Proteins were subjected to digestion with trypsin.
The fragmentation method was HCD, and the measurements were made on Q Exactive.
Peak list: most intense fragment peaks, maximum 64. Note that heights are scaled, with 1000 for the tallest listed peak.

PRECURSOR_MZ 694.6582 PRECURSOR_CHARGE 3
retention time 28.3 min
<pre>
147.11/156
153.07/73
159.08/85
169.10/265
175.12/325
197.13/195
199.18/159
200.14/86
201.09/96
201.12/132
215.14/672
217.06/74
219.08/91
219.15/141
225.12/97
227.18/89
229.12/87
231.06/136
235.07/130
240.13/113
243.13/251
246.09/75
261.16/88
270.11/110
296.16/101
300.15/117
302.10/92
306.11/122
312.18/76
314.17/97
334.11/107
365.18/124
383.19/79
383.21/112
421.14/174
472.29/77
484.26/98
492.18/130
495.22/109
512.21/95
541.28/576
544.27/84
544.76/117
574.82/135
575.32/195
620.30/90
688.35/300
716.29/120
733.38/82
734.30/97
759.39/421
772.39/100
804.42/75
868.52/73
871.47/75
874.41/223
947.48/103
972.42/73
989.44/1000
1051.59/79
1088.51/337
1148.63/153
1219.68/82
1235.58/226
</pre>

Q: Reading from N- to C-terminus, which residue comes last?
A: Residue: arginine (R).

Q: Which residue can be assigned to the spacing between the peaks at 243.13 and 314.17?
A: The residue mass of alanine (A) is 71.04, which matches the gap of 71.04.

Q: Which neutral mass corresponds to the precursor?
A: 2080.953 Da; that is (m/z − 1.00728) times 3.

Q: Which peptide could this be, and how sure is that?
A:
- ELASM(ox)ADIFVN(deam)DAFGTAHR	confident

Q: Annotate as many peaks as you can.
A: 159.08 is AS internal, 175.12 is y(1)+, 201.12 is DI-CO internal, 215.14 is a(2)+, 217.06 is SM(ox)-H2O internal, 219.08 is M(ox)A internal, 225.12 is b(2)-H2O+, 229.12 is DI internal, 231.06 is N(deam)D internal, 235.07 is SM(ox) internal, 243.13 is b(2)+, 261.16 is IF internal, 296.16 is b(3)-H2O+, 300.15 is ADI internal, 302.10 is N(deam)DA internal, 306.11 is ASM(ox) internal, 312.18 is y(2)+, 314.17 is b(3)+, 334.11 is M(ox)AD internal, 383.19 is b(4)-H2O+, 383.21 is y(3)+, 421.14 is SM(ox)AD internal, 484.26 is y(4)+, 495.22 is y(9)++, 541.28 is y(5)+, 544.76 is y(10)++, 688.35 is y(6)+, 716.29 is b(7)-H2O+, 734.30 is b(7)+, 759.39 is y(7)+, 874.41 is y(8)+, 972.42 is y(9)-NH3+, 989.44 is y(9)+, 1088.51 is y(10)+, 1235.58 is y(11)+

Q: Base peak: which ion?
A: The signal at m/z 989.44 is annotated y(9)+: the last 9 residues (NDAFGTAHR), charge 1+.

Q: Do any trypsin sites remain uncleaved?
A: No, none.

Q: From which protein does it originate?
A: Phosphoglycerate kinase (pgk, L7VTZ3, Thermoclostridium stercorarium), residues 137 to 155.